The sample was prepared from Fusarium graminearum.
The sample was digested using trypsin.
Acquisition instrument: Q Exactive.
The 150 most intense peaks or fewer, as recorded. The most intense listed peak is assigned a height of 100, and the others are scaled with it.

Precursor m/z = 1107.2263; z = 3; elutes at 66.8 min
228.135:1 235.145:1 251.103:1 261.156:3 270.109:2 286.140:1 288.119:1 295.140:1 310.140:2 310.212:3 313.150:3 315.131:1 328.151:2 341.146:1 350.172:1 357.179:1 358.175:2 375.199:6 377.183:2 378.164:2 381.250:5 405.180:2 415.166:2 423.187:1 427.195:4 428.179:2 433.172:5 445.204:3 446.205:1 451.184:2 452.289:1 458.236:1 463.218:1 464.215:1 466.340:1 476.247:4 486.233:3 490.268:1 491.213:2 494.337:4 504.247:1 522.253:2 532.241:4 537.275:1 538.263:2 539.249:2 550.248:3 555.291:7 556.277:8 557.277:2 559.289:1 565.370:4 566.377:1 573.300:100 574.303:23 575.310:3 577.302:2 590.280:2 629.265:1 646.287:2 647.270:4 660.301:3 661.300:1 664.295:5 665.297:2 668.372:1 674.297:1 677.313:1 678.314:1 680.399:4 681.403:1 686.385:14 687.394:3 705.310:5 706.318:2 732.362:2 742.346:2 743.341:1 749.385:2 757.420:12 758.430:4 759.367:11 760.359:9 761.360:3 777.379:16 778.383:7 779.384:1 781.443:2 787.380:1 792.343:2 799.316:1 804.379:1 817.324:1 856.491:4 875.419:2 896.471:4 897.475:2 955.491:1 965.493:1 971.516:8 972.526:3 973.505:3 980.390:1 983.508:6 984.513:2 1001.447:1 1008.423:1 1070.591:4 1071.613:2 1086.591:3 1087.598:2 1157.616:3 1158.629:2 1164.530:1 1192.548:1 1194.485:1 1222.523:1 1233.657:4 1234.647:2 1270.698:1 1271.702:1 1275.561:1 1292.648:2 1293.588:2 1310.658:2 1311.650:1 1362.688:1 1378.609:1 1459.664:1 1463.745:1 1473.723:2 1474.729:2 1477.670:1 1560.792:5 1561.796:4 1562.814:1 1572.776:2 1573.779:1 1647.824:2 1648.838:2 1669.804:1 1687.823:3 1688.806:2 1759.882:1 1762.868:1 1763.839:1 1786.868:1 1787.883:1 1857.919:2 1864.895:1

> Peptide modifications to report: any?
The answer is no.

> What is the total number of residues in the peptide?
A total of 31 residues.

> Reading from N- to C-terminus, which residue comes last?
The residue is lysine (K).

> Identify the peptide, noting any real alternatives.
EASYVNIPVIALADTDSPTEYVDVAIPTNNK - near certain, 99%

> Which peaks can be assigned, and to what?
261.16 [y2], 375.20 [y3], 476.25 [y4], 573.30 [y5], 686.39 [y6], 757.42 [y7], 856.49 [y8], 971.52 [y9], 1070.59 [y10], 1233.66 [y11], 1362.69 [y12], 1463.75 [y13], 1560.79 [y14], 1647.82 [y15], 1762.87 [y16], 288.12 [b3], 451.18 [b4], 550.25 [b5], 664.30 [b6], 777.38 [b7], 973.51 [b9], 1086.59 [b10], 1157.62 [b11], 1270.70 [b12], 1759.88 [b17], 358.18 [y3-NH3], 458.24 [y4-H2O], 555.29 [y5-H2O], 556.28 [y5-NH3], 668.37 [y6-H2O], 270.11 [b3-H2O], 433.17 [b4-H2O], 532.24 [b5-H2O], 646.29 [b6-H2O], 647.27 [b6-NH3], 759.37 [b7-H2O], 760.36 [b7-NH3], 955.49 [b9-H2O], 423.19 [a4], 522.25 [a5], 749.39 [a7], 228.14 [internal-NI], 251.10 [internal-SY], 286.14 [internal-SPT], 295.14 [internal-PTN-H2O], 310.14 [internal-PTE-H2O], 310.21 [internal-IPV], 313.15 [internal-PTN], 328.15 [internal-PTE], 350.17 [internal-SYV], 377.18 [internal-YVN], 378.16 [internal-YVD], 381.25 [internal-PVIA], 427.20 [internal-PTNN], 464.22 [internal-SYVN], 490.27 [internal-YVNI], 491.21 [internal-PTEY], 494.34 [internal-PVIAL], 565.37 [internal-PVIALA], 590.28 [internal-PTEYV], 705.31 [internal-PTEYVD], 557.28 [y5-NH3 isotope], 566.38 [internal-PVIALA isotope], 574.30 [y5 isotope], 575.31 [y5 2nd isotope], 665.30 [b6 isotope], 687.39 [y6 isotope], 706.32 [internal-PTEYVD isotope], 758.43 [y7 isotope], 761.36 [b7-NH3 isotope], 778.38 [b7 isotope], 779.38 [b7 2nd isotope], 972.53 [y9 isotope], 1087.60 [b10 isotope], 1158.63 [b11 isotope], 1271.70 [b12 isotope], 1561.80 [y14 isotope], 1648.84 [y15 isotope]

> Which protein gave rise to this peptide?
Small ribosomal subunit protein uS2 (RPS0, A0A2H3HG08, Gibberella zeae), residues 138 to 168.